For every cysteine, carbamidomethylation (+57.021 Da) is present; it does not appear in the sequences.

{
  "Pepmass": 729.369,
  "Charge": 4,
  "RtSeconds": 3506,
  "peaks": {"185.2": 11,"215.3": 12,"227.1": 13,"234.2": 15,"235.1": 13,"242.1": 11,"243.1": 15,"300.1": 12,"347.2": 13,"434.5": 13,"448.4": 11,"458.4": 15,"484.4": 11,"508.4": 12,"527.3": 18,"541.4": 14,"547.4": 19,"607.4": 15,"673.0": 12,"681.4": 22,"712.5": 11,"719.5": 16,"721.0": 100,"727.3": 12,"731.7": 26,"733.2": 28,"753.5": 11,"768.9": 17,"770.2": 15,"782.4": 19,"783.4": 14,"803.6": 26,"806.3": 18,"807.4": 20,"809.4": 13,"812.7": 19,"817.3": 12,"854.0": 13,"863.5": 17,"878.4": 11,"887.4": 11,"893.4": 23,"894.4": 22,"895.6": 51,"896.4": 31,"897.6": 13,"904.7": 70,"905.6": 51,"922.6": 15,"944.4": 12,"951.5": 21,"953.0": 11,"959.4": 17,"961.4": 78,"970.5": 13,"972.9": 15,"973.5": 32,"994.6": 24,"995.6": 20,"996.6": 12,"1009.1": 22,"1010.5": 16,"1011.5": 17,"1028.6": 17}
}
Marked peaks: y(2) (234.2) | y(3) (347.2) | b(8) 2+ (448.4) | y(5) (547.4) | y(7) (719.5) | y(8) (806.3) | y(15) 2+ (812.7) | y(9) (893.4) | b(8) (895.6) | b(8) iso1 (896.4) | y(17) 2+ (904.7) | y(18) 2+ (961.4) | b(9) (994.6) | b(9) iso1 (995.6) | y(19) 2+ (1010.5) | b(18) 2+ (1011.5)
Interpretation: IKPVTENLVLPSHTGFCQSSGDEALSK (confidence 90%)
Modifications: only the fixed ones
Molecular formula: C126H204N34O43S
Theoretical neutral mass: 2913.4542 Da
Share of listed intensity explained: 34%
Protein: Transcriptional regulator ATRX (Atrx, Q61687)
Order taken from the database: I1-L8, P11-S12, H13-Q18, G21-D22, E23-A24, S26-K27

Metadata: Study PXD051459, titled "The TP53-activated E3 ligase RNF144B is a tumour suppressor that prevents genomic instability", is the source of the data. Species: Mus musculus. The sample: material: oncogene-expressing (E1A, HRas G12V) mouse embryonic fibroblasts; genotype: Rnf144b knockdown (shRNA); medium: DMEM with 10% FBS. The proteins underwent trypsin digestion. Instrument: Orbitrap Eclipse (fragmentation by HCD). Expect fragment mass errors of up to 0.5 m/z.